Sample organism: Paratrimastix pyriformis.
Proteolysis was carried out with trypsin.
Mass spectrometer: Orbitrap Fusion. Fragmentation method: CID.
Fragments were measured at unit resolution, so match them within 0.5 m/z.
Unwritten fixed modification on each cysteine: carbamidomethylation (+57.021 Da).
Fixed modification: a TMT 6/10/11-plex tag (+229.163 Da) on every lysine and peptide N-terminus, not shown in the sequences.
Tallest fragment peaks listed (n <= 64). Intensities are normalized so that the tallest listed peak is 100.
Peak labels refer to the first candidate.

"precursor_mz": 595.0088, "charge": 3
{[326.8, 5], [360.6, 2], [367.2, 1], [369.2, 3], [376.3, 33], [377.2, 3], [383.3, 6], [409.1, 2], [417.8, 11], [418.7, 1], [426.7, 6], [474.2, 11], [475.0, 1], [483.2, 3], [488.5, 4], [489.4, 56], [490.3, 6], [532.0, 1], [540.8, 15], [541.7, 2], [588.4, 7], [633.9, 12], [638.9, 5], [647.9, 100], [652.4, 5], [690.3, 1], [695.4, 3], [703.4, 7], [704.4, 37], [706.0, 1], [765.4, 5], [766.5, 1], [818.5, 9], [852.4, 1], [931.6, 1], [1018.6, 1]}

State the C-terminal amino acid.
That is lysine (K).

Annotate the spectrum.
[(376.3, "y1"), (489.4, "y2"), (588.4, "y3"), (703.4, "y4"), (818.5, "y5"), (931.6, "y6"), (1018.6, "y7"), (367.2, "b1"), (652.4, "b4"), (326.8, "b4²⁺"), (765.4, "b5"), (383.3, "b5²⁺"), (852.4, "b6"), (426.7, "b6²⁺"), (483.2, "b7²⁺"), (540.8, "b8²⁺"), (647.9, "b10²⁺"), (704.4, "b11²⁺"), (417.8, "b6-H2O²⁺"), (474.2, "b7-H2O²⁺"), (638.9, "b10-H2O²⁺"), (695.4, "b11-H2O²⁺"), (377.2, "y1 isotope"), (490.3, "y2 isotope"), (766.5, "b5 isotope")]

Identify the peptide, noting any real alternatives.
  HNGNISLDDVIK - almost certain

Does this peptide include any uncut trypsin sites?
There are none.